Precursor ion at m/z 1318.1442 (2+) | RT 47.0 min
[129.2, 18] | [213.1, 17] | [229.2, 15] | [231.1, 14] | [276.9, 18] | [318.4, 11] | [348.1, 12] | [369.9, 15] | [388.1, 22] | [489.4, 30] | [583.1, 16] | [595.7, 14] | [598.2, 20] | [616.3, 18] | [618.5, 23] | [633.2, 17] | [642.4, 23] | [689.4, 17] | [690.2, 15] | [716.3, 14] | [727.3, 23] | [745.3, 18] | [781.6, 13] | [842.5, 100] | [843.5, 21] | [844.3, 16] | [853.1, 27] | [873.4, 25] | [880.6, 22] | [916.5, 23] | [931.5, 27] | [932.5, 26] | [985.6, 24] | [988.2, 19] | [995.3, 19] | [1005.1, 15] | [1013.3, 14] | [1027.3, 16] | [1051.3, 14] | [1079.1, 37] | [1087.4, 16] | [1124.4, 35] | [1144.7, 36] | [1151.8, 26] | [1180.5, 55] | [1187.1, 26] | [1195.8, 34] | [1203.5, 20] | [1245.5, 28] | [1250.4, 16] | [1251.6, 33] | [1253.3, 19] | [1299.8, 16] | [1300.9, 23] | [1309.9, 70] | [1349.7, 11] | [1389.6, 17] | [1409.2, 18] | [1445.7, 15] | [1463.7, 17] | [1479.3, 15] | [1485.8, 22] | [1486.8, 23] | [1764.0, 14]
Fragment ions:
129.2 → y(1)-H2O
229.2 → y(2)-NH3
348.1 → b(3)
388.1 → y(4)
489.4 → y(5)
598.2 → b(5)-H2O
616.3 → b(5)
618.5 → y(6)
689.4 → y(7)
716.3 → a(6)
727.3 → b(6)-NH3
853.1 → b(15)++
873.4 → b(7)
931.5 → y(9)
1027.3 → b(9)-NH3
1079.1 → y(20)++
1124.4 → b(20)++
1144.7 → y(21)++
1180.5 → y(22)++
1195.8 → b(22)++
1250.4 → y(12)
1349.7 → y(13)
1445.7 → y(14)-H2O
1463.7 → y(14)
Call: LYAMHQEGNKNVGFDIEAETAAVK (firm, 99%)
Theoretical neutral mass: 2634.2748 Da
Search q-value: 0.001
Order not shown by the fragments: L1-Y2, Q6-E7, G8-K10, G13-D15, I16-E17, V23-K24

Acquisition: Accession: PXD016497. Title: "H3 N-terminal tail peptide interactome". Sampled organism(s): Xenopus laevis. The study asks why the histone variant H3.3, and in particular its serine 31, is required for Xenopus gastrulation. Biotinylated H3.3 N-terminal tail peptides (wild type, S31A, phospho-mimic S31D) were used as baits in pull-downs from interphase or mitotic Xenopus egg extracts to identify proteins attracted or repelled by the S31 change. Experimental condition: material: egg extract; extract: biotinylated H3.3 N-terminal tail peptide pull-down, streptavidin beads. Proteolysis was carried out with trypsin. The measurements used Orbitrap Fusion as the mass spectrometer and HCD for fragmentation. Fragment tolerance: 0.5 m/z.